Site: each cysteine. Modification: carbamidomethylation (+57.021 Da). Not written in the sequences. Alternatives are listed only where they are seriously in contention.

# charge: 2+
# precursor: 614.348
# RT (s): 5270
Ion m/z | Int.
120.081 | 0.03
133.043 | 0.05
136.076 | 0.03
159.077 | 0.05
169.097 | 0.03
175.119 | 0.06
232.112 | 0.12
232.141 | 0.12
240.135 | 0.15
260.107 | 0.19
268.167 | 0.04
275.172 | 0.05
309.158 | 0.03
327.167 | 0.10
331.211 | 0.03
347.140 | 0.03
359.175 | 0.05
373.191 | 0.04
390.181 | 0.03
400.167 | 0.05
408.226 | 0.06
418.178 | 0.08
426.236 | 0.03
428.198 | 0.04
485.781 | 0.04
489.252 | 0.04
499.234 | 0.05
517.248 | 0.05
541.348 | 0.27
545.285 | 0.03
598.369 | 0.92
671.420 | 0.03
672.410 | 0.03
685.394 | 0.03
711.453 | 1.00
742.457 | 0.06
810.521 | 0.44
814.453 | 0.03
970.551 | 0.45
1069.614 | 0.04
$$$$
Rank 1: ASVCVLGPLVGR
Match confidence: 99%
Mods: only the fixed ones | Calculated mass: 1226.6805 Da | Bond coverage: 9 of 11 | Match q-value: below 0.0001 | Precursor neutral mass: 1226.681 Da | Order taken from the database: A1-S2, P8-L9
Matched peaks: 711.453 y7; 598.369 y6; 970.551 y9; 810.521 y8; 541.348 y5; 260.107 internal VC; 240.135 b3-H2O; 232.141 y2; 232.112 internal VC-CO; 418.178 b4; 175.119 y1; 159.077 b2; 517.248 b5; 133.043 imm C(cam); 359.175 internal VCV; 400.167 b4-H2O; 499.234 b5-H2O; 268.167 internal LGP; 373.191 internal CVL; 485.781 y9(2+); 1069.614 y10; 489.252 a5; 331.211 y3; 390.181 a4; 347.140 internal SVC

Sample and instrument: Taxon: Mycobacterium tuberculosis H37Rv. The sample was digested using trypsin. The instrument in this experiment was Orbitrap Eclipse.